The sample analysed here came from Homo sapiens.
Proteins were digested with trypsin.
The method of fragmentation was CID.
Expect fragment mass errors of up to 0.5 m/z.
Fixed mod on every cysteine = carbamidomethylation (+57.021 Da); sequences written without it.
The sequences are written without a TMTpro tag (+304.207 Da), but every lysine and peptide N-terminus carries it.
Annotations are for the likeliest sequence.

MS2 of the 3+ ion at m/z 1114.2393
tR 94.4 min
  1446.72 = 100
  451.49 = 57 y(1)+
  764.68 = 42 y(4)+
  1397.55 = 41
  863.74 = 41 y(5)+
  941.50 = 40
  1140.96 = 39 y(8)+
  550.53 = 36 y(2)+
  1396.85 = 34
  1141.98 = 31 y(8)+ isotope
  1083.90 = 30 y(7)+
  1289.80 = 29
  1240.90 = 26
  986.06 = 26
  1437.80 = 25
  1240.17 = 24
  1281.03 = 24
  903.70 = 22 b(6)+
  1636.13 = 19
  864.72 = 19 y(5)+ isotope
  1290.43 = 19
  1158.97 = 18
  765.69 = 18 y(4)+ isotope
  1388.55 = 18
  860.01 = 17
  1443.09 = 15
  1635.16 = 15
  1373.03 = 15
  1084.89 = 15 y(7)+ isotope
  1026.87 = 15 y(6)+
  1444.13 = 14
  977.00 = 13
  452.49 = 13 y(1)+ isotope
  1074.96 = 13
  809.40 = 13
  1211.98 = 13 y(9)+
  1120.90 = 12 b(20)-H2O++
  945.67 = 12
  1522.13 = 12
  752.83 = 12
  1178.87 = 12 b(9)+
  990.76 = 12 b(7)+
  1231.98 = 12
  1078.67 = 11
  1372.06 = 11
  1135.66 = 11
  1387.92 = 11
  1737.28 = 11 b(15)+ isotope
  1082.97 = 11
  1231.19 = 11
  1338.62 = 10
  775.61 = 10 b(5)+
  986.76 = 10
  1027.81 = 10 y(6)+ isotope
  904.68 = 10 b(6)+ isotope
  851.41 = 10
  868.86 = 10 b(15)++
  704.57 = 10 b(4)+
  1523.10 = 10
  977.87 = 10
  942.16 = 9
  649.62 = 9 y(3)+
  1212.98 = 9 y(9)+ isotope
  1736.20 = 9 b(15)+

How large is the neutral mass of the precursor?
3339.696 Da = 3 × (m/z − 1.00728).

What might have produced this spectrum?
#1 ADVNAQSSTGNTALTYACAGGYVDVVK | 99%

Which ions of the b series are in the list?
b4, b5, b6, b7, b9 and b15.

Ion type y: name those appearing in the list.
y1, y2, y3, y4, y5, y6, y7, y8 and y9.

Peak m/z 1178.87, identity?
The peak at m/z 1178.87 is b(9)+: the first 9 residues (ADVNAQSST), charge 1+.